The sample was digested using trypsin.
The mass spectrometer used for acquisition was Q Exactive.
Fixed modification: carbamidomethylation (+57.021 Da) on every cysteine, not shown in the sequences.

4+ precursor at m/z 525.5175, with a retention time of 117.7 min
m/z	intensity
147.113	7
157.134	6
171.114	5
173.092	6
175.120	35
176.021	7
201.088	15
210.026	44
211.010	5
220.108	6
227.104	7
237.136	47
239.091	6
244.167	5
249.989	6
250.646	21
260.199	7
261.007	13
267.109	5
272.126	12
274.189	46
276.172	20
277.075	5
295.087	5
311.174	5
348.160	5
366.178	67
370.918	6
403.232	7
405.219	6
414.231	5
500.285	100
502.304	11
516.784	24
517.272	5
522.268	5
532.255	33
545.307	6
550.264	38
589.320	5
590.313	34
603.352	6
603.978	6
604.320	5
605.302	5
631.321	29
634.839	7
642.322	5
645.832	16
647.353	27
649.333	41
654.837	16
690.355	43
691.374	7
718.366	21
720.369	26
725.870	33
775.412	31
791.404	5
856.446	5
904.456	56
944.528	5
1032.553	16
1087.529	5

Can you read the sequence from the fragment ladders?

Precursor record: m/z 525.5175 | charge 4+ | neutral mass 2098.041 Da.

y series read C-terminus first; origin at water plus a proton (19.018):
y1 175.120: +156.102 = R
y2 274.189: +99.069 = V
y3 403.232: +129.043 = E
y4 500.285: +97.053 = P
y5 647.353: +147.068 = F
y6 775.412: +128.059 = Q
y7 904.456: +129.044 = E
y8 1032.553: +128.097 = K
MH+ minus the last y ion: 1066.50 = a stretch of undetermined residues

From a start of one proton (1.007), the b ions read from the N-terminal end:
b2 237.136: +236.129 = a mass that would fit H + V
b3 366.178: +129.042 = E
b5 550.264: +184.086 = a mass that would fit P + S
b6 649.333: +99.069 = V
b7 720.369: +71.036 = A
b8 791.404: +71.035 = A

Between the cleavages of b 791.404 and y 1032.553, by the precursor mass: 276.10 = a mass that would fit E + F

Combined: [236.129 Da]E[184.086 Da]VAA[276.10 Da]KEQFPEVR. These steps give only the mass of each gap.

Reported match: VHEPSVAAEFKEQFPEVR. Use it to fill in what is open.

VH weighs 236.127, for the gap of 236.129.
PS weighs 184.085, for the gap of 184.086.
EF weighs 276.111, for the gap of 276.10.
The whole peptide comes to 2098.048 Da, against 2098.041 measured.

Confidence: 99%
Annotated peaks:
171.114 → internal-VA
173.092 → internal-AE-28
175.120 → y1
201.088 → internal-AE
227.104 → internal-EP
237.136 → b2
250.646 → y4^2+
267.109 → internal-HE
272.126 → internal-AAE
274.189 → y2
276.172 → internal-FK
366.178 → b3
403.232 → y3
500.285 → y4
516.784 → y8^2+
517.272 → y13^3+
522.268 → a5
532.255 → b5-18
550.264 → b5
590.313 → y9^2+
631.321 → b6-18
642.322 → b17^3+
645.832 → y10-18^2+
647.353 → y5
649.333 → b6
654.837 → y10^2+
690.355 → y11^2+
720.369 → b7
725.870 → y12^2+
775.412 → y6
791.404 → b8
904.456 → y7
1032.553 → y8